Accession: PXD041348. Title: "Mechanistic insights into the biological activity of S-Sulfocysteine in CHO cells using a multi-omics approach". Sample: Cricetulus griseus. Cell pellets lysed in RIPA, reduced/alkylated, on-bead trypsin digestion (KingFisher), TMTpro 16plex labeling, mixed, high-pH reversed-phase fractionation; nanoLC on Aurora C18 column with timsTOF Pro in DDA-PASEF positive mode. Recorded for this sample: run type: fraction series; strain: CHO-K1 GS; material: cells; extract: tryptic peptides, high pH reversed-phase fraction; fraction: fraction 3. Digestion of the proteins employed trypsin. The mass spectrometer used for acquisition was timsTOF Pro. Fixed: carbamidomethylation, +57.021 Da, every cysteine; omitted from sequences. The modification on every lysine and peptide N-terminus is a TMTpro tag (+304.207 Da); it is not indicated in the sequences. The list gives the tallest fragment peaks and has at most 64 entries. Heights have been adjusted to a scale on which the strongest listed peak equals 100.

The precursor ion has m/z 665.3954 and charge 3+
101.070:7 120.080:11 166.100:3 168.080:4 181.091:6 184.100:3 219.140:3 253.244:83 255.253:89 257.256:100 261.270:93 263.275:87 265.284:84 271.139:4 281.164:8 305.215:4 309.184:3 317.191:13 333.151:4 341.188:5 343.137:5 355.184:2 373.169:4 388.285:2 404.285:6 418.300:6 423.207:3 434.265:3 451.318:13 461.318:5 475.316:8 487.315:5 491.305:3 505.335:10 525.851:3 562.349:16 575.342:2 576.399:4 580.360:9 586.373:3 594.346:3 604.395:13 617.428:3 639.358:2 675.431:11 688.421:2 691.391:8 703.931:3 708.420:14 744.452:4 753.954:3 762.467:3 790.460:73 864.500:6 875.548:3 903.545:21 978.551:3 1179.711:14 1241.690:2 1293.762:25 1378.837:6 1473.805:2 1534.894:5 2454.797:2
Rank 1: ISVADIINGVQEK
Confidence: almost certain, 99%
Competing matches: none found
Chemical formula: C76[13C]14H154N18[15N]4O27 | Intensity explained: 25% | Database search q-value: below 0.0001 | Protein: Alpha-1,6-mannosylglycoprotein 6-beta-N-acetylglucosaminyltransferase A (MGAT5, P97259) | Organism: Cricetulus griseus
What each peak is: imm Q 101.070, int. NGV 271.139, whole tag 305.215, int. SVAD 373.169, b1 418.300, y1 451.318, b2-H2O 487.315, b2 505.335, y2-H2O 562.349, a3 576.399, y2 580.360, y8-NH3 2+ 594.346, b3 604.395, b4 675.431, y3-NH3 691.391, y3 708.420, a5 762.467, b5 790.460, y5 864.500, a6 875.548, b6 903.545, y6 978.551